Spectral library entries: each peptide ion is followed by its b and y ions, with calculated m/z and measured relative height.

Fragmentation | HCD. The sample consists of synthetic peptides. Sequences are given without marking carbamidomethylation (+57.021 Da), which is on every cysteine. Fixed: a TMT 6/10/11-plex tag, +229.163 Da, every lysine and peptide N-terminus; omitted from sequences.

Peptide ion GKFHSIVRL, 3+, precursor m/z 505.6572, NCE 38
(132.102 | 150) y1
(287.192 | 30) b1
(288.203 | 70) y2
(322.728 | 110) b2++
(387.271 | 80) y3
(396.263 | 190) b3++
(436.261 | 50) y7++
(464.792 | 549) b4++
(508.308 | 999) b5++
(564.850 | 529) b6++
(587.388 | 300) y5
(614.384 | 450) b7++
(614.890 | 420) y8++
(724.446 | 160) y6
(871.515 | 80) y7

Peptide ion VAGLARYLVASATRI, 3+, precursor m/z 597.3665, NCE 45
(132.102 | 90) y1
(288.203 | 90) y2
(329.239 | 470) b1
(399.263 | 250) b6++
(400.276 | 470) b2
(457.297 | 819) b3
(460.288 | 100) y4
(480.795 | 160) b7++
(537.337 | 330) b8++
(547.320 | 230) y5
(570.381 | 999) b4
(586.871 | 300) b9++
(618.357 | 470) y6
(622.390 | 360) b10++
(641.418 | 320) b5
(665.906 | 380) b11++
(667.401 | 80) y12++
(701.424 | 160) b12++
(717.425 | 709) y7
(731.430 | 170) y14++
(751.948 | 130) b13++
(830.509 | 260) y8
(993.573 | 160) y9

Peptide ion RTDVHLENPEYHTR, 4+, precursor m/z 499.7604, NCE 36
(175.119 | 170) y1
(207.116 | 90) y3++
(276.167 | 150) y2
(280.163 | 50) b5+++
(288.648 | 70) y4++
(301.677 | 300) b3++
(317.857 | 20) b6+++
(360.871 | 90) b7+++
(386.271 | 20) b1
(398.886 | 200) b8+++
(401.696 | 210) y6++
(413.226 | 270) y3
(419.740 | 999) b5++
(431.237 | 30) b9+++
(476.282 | 270) b6++
(540.804 | 390) b7++
(576.289 | 669) y4
(597.825 | 839) b8++
(602.346 | 140) b3
(646.351 | 30) b9++
(705.331 | 210) y5
(710.873 | 70) b10++
(802.384 | 260) y6
(838.473 | 60) b5
(916.427 | 50) y7
(951.557 | 10) b6
(1045.470 | 20) y8
(1080.600 | 10) b7

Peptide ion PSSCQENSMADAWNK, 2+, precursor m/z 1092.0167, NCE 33
(376.276 | 500) y1
(414.255 | 143) b2
(490.319 | 428) y2
(501.287 | 143) b3
(661.318 | 71) b4
(676.398 | 285) y3
(747.435 | 999) y4
(789.376 | 143) b5
(862.462 | 214) y5
(918.419 | 285) b6
(933.499 | 143) y6
(1032.462 | 143) b7
(1064.540 | 143) y7
(1119.494 | 71) b8
(1151.572 | 214) y8
(1250.534 | 143) b9
(1265.615 | 143) y9
(1436.598 | 357) b11
(1507.635 | 71) b12